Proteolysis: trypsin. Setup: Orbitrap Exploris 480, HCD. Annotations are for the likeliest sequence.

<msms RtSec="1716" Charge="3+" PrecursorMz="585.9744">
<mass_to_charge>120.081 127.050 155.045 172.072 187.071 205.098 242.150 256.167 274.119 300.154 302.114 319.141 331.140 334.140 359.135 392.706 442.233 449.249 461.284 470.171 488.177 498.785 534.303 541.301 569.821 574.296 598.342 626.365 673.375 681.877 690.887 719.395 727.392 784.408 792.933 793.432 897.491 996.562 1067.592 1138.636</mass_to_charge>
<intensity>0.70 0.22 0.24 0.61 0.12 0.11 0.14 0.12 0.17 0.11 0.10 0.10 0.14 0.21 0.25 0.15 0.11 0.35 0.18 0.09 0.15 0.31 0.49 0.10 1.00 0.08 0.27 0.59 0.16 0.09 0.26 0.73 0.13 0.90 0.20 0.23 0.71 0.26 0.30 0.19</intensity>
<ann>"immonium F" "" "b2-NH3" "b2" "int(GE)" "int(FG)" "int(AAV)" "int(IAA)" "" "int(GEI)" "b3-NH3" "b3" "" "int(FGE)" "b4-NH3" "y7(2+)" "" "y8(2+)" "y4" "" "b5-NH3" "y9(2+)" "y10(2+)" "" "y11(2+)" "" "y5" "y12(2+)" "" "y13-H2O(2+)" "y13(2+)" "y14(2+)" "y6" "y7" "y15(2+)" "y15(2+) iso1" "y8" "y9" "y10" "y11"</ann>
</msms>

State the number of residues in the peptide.
Peptide length = 17 residues.

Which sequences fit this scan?
GNFGEIAAVLGEHGKTR (highly likely)

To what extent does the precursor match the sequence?
Expected m/z 585.9761; deviation -2.9 ppm.

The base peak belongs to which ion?
The ion y11(2+) accounts for m/z 569.821: the last 11 residues (AAVLGEHGKTR), charge 2+.

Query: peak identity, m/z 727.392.
m/z 727.392 is y6: the last 6 residues (EHGKTR), charge 1+.